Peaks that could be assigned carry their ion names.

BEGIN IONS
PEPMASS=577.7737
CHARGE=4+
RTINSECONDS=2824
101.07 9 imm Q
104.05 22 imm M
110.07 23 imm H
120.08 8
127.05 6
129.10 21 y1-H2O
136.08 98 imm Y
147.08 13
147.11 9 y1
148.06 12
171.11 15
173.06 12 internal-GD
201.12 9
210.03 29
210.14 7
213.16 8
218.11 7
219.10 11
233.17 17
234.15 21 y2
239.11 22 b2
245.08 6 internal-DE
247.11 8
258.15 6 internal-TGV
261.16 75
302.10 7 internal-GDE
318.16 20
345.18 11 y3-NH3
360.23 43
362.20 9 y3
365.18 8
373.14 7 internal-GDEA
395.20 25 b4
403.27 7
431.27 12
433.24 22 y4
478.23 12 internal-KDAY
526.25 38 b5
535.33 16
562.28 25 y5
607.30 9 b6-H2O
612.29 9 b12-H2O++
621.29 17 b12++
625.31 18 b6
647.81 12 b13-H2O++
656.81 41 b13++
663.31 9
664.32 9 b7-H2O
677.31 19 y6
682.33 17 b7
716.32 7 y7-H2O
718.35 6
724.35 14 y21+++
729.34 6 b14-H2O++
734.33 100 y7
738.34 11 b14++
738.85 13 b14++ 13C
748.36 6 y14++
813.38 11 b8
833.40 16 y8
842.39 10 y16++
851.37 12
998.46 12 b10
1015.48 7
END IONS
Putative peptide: HTGVMVGMGQKDAYVGDEAQSK (0.99)
Bonds covered: 18 of 21

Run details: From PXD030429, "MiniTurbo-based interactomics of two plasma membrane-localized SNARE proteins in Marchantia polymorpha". Species sampled: Marchantia polymorpha. The protease used was trypsin. Mass spectrometer: Q Exactive. Fragmentation method: HCD.